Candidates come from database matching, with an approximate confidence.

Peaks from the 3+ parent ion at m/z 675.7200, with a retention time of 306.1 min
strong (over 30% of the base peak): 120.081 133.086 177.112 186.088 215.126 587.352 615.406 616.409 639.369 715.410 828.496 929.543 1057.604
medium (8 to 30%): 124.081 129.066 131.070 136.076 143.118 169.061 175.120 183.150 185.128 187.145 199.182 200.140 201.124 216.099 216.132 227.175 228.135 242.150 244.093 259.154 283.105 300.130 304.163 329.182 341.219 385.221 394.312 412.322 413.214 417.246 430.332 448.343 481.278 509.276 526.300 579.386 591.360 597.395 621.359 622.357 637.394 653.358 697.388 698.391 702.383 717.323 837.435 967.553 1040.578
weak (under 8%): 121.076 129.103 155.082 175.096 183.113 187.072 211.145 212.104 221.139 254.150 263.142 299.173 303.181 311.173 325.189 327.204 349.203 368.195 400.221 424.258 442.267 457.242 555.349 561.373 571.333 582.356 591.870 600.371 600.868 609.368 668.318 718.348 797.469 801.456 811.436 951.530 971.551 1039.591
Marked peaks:
169.061: b2-NH3
175.120: y1
186.088: b2
283.105: b3-NH3
299.173: internal IQG
300.130: b3
304.163: y2
341.219: internal NLL
349.203: y6-H2O^2
385.221: a4
400.221: y3-NH3
413.214: b4
417.246: y3
509.276: b5-NH3
526.300: b5
587.352: y5
622.357: b6-NH3
698.391: y6-NH3
715.410: y6
828.496: y7
929.543: y8
1039.591: y9-H2O
1040.578: y9-NH3
1057.604: y9
Leading candidate: GQNLLLTN[Deamidated]LQTIQGILER
Confidence in the match: fairly confident
Modified residues: deamidation on N8; Formula: C88H153N25O29; Backbone bonds with an ion: 12 of 17; Source protein: Nucleoprotein TPR (TPR, P12270); Location: 811-828

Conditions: This one is from Homo sapiens. Recorded for this sample: strain: RPE-1; material: cells. Proteolytic enzyme: trypsin. Precursors were fragmented using HCD.